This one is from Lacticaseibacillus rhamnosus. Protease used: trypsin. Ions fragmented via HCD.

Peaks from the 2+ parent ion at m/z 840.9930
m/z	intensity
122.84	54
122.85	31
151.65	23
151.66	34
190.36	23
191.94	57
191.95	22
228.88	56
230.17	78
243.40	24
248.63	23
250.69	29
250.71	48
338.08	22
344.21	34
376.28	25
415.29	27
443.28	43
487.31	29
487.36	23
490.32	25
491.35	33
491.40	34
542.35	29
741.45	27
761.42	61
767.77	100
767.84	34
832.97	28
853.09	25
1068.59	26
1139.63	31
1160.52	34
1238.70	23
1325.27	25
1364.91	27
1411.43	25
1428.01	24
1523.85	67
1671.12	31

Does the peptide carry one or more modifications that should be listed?
Yes, as follows: a TMT 6/10/11-plex tag on the N-terminus and a TMT 6/10/11-plex tag on K11.

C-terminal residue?
Lysine, K.

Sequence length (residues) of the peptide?
Its length is 11 residues.

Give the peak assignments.
376.28 -> y1 +K(tmt), 490.32 -> y2 +N, 1068.59 -> y7, 1139.63 -> y8 +A, 1238.70 -> y9 +V, 344.21 -> b1 +(tmt)-N, 443.28 -> b2 +V, 542.35 -> b3 +V, 741.45 -> b5 +AQ, 415.29 -> a2, 230.17 -> cleaved tag

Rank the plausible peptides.
- (tmt)-NVVAQYSSLNK(tmt) - 0.99

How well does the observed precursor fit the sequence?
The mass error is +6.1 ppm, as the calculated m/z is 840.9879.

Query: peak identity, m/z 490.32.
m/z 490.32 is due to y2, that is, the last 2 residues (NK), charge 1+.

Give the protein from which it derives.
3'-5' exoribonuclease YhaM (yhaM, A0A6N2Y578), residues 176 to 186; number of other genes with the same peptide: 3.

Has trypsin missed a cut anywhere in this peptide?
No missed sites.